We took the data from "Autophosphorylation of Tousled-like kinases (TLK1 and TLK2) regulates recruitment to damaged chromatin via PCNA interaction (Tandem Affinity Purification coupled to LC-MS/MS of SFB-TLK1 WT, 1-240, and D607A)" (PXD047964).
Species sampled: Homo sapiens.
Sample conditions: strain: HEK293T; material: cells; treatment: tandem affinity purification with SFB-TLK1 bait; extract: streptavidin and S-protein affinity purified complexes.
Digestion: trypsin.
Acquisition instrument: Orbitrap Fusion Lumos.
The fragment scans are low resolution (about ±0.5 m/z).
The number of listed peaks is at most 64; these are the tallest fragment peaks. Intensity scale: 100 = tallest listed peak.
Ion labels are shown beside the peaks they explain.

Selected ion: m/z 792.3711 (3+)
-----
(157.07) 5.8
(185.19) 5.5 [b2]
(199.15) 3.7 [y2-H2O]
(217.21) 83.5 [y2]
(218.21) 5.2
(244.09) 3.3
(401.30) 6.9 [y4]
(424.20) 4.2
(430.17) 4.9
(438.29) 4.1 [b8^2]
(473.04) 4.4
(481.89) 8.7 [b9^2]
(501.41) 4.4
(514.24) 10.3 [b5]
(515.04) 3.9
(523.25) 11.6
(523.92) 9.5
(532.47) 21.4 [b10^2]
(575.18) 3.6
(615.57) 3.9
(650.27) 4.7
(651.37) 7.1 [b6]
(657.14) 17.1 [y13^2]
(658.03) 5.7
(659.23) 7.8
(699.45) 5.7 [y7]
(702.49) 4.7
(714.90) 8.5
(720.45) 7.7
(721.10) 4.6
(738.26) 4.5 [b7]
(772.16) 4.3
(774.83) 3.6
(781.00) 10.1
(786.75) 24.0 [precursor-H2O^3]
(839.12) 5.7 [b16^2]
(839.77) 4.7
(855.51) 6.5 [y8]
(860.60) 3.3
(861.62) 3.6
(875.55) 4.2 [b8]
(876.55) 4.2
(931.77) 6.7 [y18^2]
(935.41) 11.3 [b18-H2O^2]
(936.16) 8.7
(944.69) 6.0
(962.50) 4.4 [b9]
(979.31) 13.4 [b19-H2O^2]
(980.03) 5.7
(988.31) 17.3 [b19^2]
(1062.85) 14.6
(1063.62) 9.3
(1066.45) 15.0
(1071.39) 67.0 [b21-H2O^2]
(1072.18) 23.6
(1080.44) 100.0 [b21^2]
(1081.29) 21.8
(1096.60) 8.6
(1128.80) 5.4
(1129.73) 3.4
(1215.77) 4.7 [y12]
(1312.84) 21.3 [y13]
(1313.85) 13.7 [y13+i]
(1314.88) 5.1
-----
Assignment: SPQNSHSHSTPSSSVRPNSPSPT
Estimated confidence: firm
Also possible: none close
Source protein: Serine/threonine-protein kinase tousled-like 1 (TLK1, Q9UKI8)
Protein positions: 170-192
Measured neutral mass: 2374.091 Da
Residues whose order the peaks leave open: S1-P2, Q3-S5, S12-V15, P17-S19, P20-S21, P22-T23